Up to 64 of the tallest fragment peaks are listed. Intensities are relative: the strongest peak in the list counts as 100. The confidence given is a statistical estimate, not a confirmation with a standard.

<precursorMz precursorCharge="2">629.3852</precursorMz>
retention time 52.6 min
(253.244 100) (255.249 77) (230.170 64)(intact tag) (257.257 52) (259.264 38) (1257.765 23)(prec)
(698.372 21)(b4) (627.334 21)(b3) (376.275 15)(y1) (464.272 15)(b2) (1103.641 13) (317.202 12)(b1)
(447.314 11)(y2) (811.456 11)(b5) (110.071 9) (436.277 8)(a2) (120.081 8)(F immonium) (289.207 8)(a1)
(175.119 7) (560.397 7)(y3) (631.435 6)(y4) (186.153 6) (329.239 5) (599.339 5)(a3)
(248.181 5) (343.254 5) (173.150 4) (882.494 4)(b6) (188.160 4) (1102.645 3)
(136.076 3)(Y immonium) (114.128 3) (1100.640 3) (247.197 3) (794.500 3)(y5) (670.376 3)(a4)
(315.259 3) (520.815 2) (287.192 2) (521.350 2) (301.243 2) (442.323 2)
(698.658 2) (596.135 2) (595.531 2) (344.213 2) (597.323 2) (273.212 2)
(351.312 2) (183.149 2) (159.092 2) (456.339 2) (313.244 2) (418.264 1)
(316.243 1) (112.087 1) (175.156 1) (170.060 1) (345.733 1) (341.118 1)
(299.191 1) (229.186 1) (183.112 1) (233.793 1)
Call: [TMT6plex]-SFYALAK[TMT6plex], 99%
Formula: C55[13C]8H98N10[15N]2O14 | Cleavages seen: 6 of 6 | Protein: Cytochrome P450 (KIW84_041938, A0A9D4X9Y2) | Location: 48-54 | Neutral mass: 1256.756 Da | Order not shown by the fragments: none

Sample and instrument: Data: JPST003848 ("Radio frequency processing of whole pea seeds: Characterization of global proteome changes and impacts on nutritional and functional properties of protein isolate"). Sample source (organism): Lathyrus oleraceus subsp. oleraceus. Sample conditions: material: seed protein isolate. Peptides were generated by digestion with trypsin. MS used: Q Exactive.